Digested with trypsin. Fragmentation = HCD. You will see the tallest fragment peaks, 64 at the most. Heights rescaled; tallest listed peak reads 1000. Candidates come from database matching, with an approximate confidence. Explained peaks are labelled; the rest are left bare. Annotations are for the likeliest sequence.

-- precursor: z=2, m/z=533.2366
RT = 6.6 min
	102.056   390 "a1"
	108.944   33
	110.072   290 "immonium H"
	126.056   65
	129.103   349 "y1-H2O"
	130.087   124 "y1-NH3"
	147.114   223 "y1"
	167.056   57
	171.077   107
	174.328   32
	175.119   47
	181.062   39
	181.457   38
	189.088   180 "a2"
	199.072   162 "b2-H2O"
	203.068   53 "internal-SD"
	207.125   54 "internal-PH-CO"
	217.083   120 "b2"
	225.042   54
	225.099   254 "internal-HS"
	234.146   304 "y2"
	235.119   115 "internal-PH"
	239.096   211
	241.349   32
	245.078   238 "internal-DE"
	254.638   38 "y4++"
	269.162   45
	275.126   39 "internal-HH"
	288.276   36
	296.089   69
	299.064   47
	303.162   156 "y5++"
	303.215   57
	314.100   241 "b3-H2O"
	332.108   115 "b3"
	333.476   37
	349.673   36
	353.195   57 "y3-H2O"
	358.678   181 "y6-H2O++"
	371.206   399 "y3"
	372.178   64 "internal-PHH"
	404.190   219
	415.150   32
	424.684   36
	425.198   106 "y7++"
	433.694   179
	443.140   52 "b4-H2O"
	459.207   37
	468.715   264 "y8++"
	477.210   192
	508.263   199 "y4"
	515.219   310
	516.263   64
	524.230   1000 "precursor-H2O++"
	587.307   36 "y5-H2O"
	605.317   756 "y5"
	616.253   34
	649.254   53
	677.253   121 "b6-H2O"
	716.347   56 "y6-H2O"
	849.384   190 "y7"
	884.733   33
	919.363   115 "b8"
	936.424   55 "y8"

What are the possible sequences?
ESDEPHHSK (0.99)

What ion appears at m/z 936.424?
The signal at m/z 936.424 corresponds to y8, namely the last 8 residues (SDEPHHSK), charge 1+.

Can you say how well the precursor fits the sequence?
The error is +6.0 ppm relative to the theoretical m/z of 533.2334.